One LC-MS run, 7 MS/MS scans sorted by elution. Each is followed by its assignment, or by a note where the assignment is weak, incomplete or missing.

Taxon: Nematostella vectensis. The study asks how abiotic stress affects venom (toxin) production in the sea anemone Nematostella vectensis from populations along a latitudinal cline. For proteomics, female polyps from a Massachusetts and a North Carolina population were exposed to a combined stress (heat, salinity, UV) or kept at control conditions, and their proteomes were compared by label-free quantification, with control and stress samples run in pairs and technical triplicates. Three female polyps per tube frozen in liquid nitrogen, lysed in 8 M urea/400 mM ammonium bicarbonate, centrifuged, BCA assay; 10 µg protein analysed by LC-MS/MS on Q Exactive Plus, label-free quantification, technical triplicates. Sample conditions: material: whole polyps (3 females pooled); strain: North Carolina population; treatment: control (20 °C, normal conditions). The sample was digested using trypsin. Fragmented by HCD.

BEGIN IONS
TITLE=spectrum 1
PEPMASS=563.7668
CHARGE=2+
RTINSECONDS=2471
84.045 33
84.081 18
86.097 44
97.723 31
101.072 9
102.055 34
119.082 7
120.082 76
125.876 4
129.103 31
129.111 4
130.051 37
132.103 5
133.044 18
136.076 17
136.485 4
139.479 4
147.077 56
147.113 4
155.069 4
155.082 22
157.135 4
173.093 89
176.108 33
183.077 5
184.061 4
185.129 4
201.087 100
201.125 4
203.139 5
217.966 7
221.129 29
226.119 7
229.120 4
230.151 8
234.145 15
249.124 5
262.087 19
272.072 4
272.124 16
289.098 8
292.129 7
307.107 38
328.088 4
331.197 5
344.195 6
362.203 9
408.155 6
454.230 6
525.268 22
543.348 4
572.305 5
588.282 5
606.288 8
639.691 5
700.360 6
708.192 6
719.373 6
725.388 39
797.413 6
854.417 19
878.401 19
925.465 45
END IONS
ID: FTNKDITC(+57.02)Q
Confidence in the match: 98%
From protein: Large ribosomal subunit protein uL18 (NEMVEDRAFT_v1g236834, A7S1I9)
Position in protein: 55-63
Neutral mass: 1125.519 Da
What each peak is: 147.08 y1 | 307.11 y2 | 408.16 y3 | 878.40 y7 | 249.12 b2 | 606.29 b5 | 719.37 b6 | 130.05 y1-NH3 | 289.10 y2-H2O | 588.28 b5-H2O | 221.13 a2 | 344.20 int. TNK | 84.05 imm(Q-NH3) | 84.08 imm(K-NH3) | 86.10 imm(L/I) | 101.07 imm(Q) | 120.08 imm(F) | 133.04 imm(C(cam))

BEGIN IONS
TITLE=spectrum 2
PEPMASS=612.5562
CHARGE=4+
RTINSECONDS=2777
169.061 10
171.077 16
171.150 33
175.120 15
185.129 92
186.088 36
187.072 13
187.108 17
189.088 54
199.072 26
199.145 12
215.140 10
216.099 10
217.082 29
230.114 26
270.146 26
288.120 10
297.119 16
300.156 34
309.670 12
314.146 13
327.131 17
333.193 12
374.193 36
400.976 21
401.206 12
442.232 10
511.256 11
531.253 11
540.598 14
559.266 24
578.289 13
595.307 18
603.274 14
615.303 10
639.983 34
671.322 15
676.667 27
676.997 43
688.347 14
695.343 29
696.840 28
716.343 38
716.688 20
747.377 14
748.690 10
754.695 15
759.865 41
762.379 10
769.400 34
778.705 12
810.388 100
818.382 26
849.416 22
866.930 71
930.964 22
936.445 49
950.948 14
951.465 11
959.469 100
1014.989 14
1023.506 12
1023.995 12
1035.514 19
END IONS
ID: LADTQGQLTEAEKQADESERAR at M+1
Confidence in the match: 99%
From protein: Tropomyosin (NEMVEDRAFT_v1g237239, Q6S5G5)
Position in protein: 64-85
Neutral mass: 2446.196 Da (M+1 peak)
What each peak is: 175.12 y1 | 309.67 y5++ | 747.38 y6 | 374.19 y6++ | 531.25 y9++ | 595.31 y10++ | 695.34 y12++ | 759.87 y13++ | 810.39 y14++ | 540.60 y14+++ | 866.93 y15++ | 578.29 y15+++ | 930.96 y16++ | 959.47 y17++ | 639.98 y17+++ | 1023.51 y18++ | 754.70 y20+++ | 185.13 b2 | 300.16 b3 | 401.21 b4 | 1014.99 y18-NH3++ | 511.26 b5-H2O | 186.09 int. QG | 187.07 int. AD | 189.09 int. DT-CO | 199.07 int. DT-H2O | 215.14 int. LT | 217.08 int. DT | 230.11 int. TQ | 288.12 int. ADT | 314.15 int. QGQ

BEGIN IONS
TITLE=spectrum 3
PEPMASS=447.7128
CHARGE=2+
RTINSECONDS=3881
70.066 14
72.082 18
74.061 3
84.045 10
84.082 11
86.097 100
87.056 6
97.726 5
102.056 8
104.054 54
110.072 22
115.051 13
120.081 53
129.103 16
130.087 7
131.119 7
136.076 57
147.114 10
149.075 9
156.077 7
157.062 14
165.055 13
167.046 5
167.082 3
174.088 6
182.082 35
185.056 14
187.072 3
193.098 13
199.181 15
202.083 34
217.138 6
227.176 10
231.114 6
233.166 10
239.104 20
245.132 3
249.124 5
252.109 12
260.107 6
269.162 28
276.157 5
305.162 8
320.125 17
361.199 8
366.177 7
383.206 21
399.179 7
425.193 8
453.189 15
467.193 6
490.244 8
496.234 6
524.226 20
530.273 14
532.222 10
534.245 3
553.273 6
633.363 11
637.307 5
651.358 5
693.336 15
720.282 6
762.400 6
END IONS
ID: SNYFNHL
Confidence in the match: 95%
Neutral mass: 893.411 Da
What each peak is: 269.16 y2 | 383.21 y3 | 530.27 y4 | 693.34 y5 | 202.08 b2 | 366.18 y3-NH3 | 185.06 b2-NH3 | 174.09 a2 | 252.11 int. NH | 399.18 int. FNH | 86.10 imm(L/I) | 87.06 imm(N) | 110.07 imm(H) | 120.08 imm(F) | 136.08 imm(Y)

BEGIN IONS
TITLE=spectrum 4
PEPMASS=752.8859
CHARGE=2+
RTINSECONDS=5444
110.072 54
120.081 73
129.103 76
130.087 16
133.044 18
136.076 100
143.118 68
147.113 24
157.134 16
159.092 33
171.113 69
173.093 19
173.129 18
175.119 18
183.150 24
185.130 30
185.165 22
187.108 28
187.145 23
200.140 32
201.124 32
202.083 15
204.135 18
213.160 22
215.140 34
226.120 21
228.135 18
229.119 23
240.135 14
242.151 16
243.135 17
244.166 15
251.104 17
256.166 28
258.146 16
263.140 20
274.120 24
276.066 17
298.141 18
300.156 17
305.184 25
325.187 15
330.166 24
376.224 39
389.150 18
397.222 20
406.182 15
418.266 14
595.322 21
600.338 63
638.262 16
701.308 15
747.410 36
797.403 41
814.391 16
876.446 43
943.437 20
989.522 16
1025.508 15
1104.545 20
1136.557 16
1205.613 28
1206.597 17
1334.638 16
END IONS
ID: AVETDIEFPQVEK
Confidence in the match: 99%
From protein: 60S acidic ribosomal protein P0 (NEMVEDRAFT_v1g237425, A7SQ36)
Position in protein: 252-264
Neutral mass: 1503.757 Da
What each peak is: 147.11 y1 | 600.34 y5 | 747.41 y6 | 876.45 y7 | 989.52 y8 | 1104.55 y9 | 1205.61 y10 | 1334.64 y11 | 171.11 b2 | 300.16 b3 | 129.10 y1-H2O | 130.09 y1-NH3 | 258.15 y2-H2O | 143.12 a2 | 325.19 int. PQV | 330.17 int. VET | 120.08 imm(F)

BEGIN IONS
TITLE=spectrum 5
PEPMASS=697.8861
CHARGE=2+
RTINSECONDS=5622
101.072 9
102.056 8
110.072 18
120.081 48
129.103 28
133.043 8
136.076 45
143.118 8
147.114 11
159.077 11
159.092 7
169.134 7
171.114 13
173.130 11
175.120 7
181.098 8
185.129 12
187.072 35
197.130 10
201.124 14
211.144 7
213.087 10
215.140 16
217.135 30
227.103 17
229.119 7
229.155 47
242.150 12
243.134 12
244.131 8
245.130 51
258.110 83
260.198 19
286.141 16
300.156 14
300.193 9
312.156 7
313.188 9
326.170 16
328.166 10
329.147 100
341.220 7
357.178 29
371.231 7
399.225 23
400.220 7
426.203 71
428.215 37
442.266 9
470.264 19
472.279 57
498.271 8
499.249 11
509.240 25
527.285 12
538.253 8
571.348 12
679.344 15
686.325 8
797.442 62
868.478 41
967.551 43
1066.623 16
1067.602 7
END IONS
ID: DAAAVVAPEVPDIK
Confidence in the match: 99%
From protein: Small ribosomal subunit protein uS7 domain-containing protein (NEMVEDRAFT_v1g160743, A7RMZ3)
Position in protein: 10-23
Neutral mass: 1393.758 Da
What each peak is: 147.11 y1 | 260.20 y2 | 472.28 y4 | 571.35 y5 | 797.44 y7 | 399.23 y7++ | 868.48 y8 | 967.55 y9 | 1066.62 y10 | 187.07 b2 | 258.11 b3 | 329.15 b4 | 428.22 b5 | 527.29 b6 | 129.10 y1-H2O | 159.08 a2 | 400.22 a5 | 143.12 int. AV-CO | 169.13 int. VP-CO | 171.11 int. AV | 197.13 int. VP | 201.12 int. EV-CO | 213.09 int. PD | 227.10 int. PE | 229.12 int. EV | 242.15 int. AAV | 312.16 int. VPD | 313.19 int. AAAV | 326.17 int. PEV | 341.22 int. AAVV | 538.25 int. PEVPD | 102.06 imm(E)

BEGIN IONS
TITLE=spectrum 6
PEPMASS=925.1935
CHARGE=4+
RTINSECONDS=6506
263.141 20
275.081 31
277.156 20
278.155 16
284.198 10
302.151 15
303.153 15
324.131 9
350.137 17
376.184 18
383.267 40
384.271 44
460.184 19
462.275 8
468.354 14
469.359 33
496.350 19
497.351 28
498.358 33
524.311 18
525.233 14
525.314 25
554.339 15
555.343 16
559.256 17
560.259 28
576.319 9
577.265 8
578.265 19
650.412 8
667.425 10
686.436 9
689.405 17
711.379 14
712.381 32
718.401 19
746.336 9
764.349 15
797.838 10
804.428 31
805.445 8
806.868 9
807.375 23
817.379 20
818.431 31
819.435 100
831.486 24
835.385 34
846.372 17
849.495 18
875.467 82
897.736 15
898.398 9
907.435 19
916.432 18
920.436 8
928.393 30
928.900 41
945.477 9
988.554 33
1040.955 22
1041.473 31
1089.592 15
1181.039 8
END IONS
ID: C(+57.02)NIHESWTNGKDAVLSKDDYSDATLADINALMK at M+2
Confidence in the match: 55%
Lower-ranked matches: C(+57.02)NIHESWTN(+0.98)GKDAVLSKDDYSDATLADINALMK at M+1 (35%)
The extra dalton could be deamidation or an isotope peak.
Neutral mass: 3696.745 Da (M+2 peak)
What each peak is, assuming the first: 278.16 y2 | 462.28 y4 | 576.32 y5 | 689.41 y6 | 804.43 y7 | 875.47 y8 | 988.55 y9 | 1089.59 y10 | 275.08 b2 | 525.23 b4 | 806.87 b14++ | 898.40 b16-NH3++ | 920.44 precursor-NH3++++ | 284.20 int. AVL | 807.38 b14++ 13C

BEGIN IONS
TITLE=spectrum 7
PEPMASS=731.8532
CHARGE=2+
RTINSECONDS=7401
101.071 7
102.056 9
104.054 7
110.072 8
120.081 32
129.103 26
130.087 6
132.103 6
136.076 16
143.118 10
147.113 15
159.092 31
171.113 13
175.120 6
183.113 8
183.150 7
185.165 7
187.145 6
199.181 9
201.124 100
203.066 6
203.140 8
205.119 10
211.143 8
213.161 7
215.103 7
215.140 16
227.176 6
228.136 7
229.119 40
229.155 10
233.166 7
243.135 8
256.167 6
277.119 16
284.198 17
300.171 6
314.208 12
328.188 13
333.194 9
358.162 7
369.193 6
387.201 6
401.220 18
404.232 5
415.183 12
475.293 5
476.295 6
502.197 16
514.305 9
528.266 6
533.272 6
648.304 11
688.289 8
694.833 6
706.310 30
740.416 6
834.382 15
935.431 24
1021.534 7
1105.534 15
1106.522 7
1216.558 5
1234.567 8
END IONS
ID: DLEGLTWDEAWK
Confidence in the match: 99%
From protein: Alpha-1,4 glucan phosphorylase (NEMVEDRAFT_v1g246875, A7SR65)
Position in protein: 360-371
Neutral mass: 1461.692 Da
What each peak is: 147.11 y1 | 333.19 y2 | 404.23 y3 | 533.27 y4 | 648.30 y5 | 834.38 y6 | 935.43 y7 | 1105.53 y9 | 1234.57 y10 | 229.12 b2 | 358.16 b3 | 415.18 b4 | 528.27 b5 | 129.10 y1-H2O | 130.09 y1-NH3 | 387.20 y3-NH3 | 1216.56 y10-H2O | 201.12 a2 | 143.12 int. GL-CO | 171.11 int. GL | 187.15 int. LT-CO | 215.14 int. LT | 243.14 int. LE | 401.22 int. LTW | 502.20 int. WDEA | 102.06 imm(E) | 159.09 imm(W)